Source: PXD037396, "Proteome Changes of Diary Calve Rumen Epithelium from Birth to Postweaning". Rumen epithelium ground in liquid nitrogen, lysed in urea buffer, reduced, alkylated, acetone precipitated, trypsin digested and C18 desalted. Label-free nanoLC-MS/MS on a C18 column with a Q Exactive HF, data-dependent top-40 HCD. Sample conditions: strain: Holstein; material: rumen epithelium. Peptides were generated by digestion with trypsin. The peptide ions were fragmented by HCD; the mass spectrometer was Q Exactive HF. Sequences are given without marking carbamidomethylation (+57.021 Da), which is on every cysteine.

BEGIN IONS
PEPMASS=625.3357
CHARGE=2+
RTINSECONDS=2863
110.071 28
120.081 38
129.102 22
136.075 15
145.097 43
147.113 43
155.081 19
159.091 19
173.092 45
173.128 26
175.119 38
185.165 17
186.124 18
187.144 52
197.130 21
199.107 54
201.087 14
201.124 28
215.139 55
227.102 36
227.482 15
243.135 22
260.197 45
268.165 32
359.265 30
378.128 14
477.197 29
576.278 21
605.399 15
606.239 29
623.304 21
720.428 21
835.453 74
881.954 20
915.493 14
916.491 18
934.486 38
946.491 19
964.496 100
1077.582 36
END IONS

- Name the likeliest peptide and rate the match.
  {"ATLEN[Deamidated]DFVVLK": "99%"}

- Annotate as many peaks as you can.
  imm(F) (120.081) | y1-18 (129.102) | a2 (145.097) | y1 (147.113) | b2-18 (155.081) | b2 (173.092) | internal TL-28 (187.144) | internal TL-18 (197.130) | internal TL (215.139) | internal LE (243.135) | y2 (260.197) | b3-18 (268.165) | y3 (359.265) | internal N[Deamidated]DF (378.128) | internal N[Deamidated]DFV (477.197) | y5 (605.399) | y6 (720.428) | y7 (835.453) | y8-18 (946.491) | y8 (964.496) | y9 (1077.582)

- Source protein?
  Keratin, type II cytoskeletal 78 (KRT78, A6QNX5), residues 203 to 213.

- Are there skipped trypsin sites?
  Zero.